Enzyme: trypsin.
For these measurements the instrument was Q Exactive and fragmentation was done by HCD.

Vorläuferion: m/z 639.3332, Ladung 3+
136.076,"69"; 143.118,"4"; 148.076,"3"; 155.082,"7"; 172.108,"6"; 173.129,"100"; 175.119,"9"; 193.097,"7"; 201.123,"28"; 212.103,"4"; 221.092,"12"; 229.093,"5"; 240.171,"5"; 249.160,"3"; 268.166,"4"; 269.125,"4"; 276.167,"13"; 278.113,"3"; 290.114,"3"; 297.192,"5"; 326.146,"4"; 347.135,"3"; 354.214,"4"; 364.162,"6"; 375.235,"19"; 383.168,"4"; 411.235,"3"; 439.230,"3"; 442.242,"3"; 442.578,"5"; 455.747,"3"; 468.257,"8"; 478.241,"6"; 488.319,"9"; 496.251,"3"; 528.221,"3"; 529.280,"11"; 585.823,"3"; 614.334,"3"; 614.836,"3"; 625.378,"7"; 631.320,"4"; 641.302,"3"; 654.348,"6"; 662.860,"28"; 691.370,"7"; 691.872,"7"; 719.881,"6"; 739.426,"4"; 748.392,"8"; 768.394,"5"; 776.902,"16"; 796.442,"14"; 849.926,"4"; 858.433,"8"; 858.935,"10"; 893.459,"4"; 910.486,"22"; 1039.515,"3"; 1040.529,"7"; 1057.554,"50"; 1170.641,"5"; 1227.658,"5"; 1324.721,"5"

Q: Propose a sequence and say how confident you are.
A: SIYGGGGPGIFNGNHIVTR (firm)

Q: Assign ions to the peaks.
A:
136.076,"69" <immonium Y>; 143.118,"4" <none>; 148.076,"3" <none>; 155.082,"7" <internal GP>; 172.108,"6" <none>; 173.129,"100" <a2>; 175.119,"9" <y1>; 193.097,"7" <internal YG-28>; 201.123,"28" <b2>; 212.103,"4" <internal GGP>; 221.092,"12" <internal YG>; 229.093,"5" <internal GGGG>; 240.171,"5" <none>; 249.160,"3" <none>; 268.166,"4" <internal PGI>; 269.125,"4" <internal GGGP>; 276.167,"13" <y2>; 278.113,"3" <internal YGG>; 290.114,"3" <none>; 297.192,"5" <none>; 326.146,"4" <none>; 347.135,"3" <none>; 354.214,"4" <none>; 364.162,"6" <none>; 375.235,"19" <y3>; 383.168,"4" <none>; 411.235,"3" <none>; 439.230,"3" <none>; 442.242,"3" <none>; 442.578,"5" <none>; 455.747,"3" <y8(2+)>; 468.257,"8" <none>; 478.241,"6" <none>; 488.319,"9" <y4>; 496.251,"3" <none>; 528.221,"3" <none>; 529.280,"11" <y9(2+)>; 585.823,"3" <y10(2+)>; 614.334,"3" <y11(2+)>; 614.836,"3" <y11(2+) iso1>; 625.378,"7" <y5>; 631.320,"4" <none>; 641.302,"3" <none>; 654.348,"6" <y12-17(2+)>; 662.860,"28" <y12(2+)>; 691.370,"7" <y13(2+)>; 691.872,"7" <y13(2+) iso1>; 719.881,"6" <y14(2+)>; 739.426,"4" <y6>; 748.392,"8" <y15(2+)>; 768.394,"5" <y16-17(2+)>; 776.902,"16" <y16(2+)>; 796.442,"14" <y7>; 849.926,"4" <y17-17(2+)>; 858.433,"8" <y17(2+)>; 858.935,"10" <y17(2+) iso1>; 893.459,"4" <y8-17>; 910.486,"22" <y8>; 1039.515,"3" <none>; 1040.529,"7" <y9-17>; 1057.554,"50" <y9>; 1170.641,"5" <y10>; 1227.658,"5" <y11>; 1324.721,"5" <y12>

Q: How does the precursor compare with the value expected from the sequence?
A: Taking 639.3306 as the calculated m/z, the error equals +4.0 ppm.

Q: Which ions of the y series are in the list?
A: y1, y2, y3, y4, y5, y6, y7, y8, y9, y10, y11, y12, y13, y14, y15, y16 and y17.

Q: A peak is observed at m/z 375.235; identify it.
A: m/z 375.235, ion y3, the last 3 residues (VTR), charge 1+.